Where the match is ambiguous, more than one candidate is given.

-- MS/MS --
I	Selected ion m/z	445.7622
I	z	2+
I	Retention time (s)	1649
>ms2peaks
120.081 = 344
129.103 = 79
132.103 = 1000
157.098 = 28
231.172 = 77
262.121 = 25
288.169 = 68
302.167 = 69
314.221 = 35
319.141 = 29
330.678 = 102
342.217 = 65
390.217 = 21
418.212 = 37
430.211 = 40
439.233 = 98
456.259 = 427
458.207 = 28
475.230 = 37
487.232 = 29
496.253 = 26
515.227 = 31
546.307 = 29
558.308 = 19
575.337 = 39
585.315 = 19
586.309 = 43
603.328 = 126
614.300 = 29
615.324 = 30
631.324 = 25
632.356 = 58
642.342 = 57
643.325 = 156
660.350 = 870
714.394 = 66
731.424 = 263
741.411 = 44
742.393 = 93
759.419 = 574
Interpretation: KGGVNFGVI
How sure: 0.99
Not ruled out: none
Mods: none
Calculated monoisotopic mass: 889.5022 Da
Share of listed intensity explained: 90%
Bonds covered: 5 of 8
Source protein: Fe-S oxidoreductase (SAMN02745219_03061, A0A1M6L5A7)
Residues: 177-185
Residues the ladder does not order: K1-V4
Ions assigned: 120.081 (imm F), 129.103 (internal GV-CO), 132.103 (y1), 157.098 (internal GV), 231.172 (y2), 262.121 (internal NF), 302.167 (b6^2), 314.221 (a4), 319.141 (internal NFG), 330.678 (b7^2), 342.217 (b4), 418.212 (internal GVNF), 439.233 (b5-NH3), 456.259 (b5), 575.337 (a6), 585.315 (b6-H2O), 603.328 (b6), 632.356 (a7), 642.342 (b7-H2O), 643.325 (b7-NH3), 660.350 (b7), 731.424 (a8), 741.411 (b8-H2O), 742.393 (b8-NH3), 759.419 (b8)

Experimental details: The sample comes from Desulfofundulus sp. TPOSR. Recorded for this sample: strain: TPOSR (DSM 110707); genome: GCF_011393055.1; material: cells; treatment: methanol (20 mM) as electron donor; time: mid-exponential phase. Proteins were proteolysed with trypsin. The measurements used Orbitrap Exploris 480 as the mass spectrometer and HCD for fragmentation.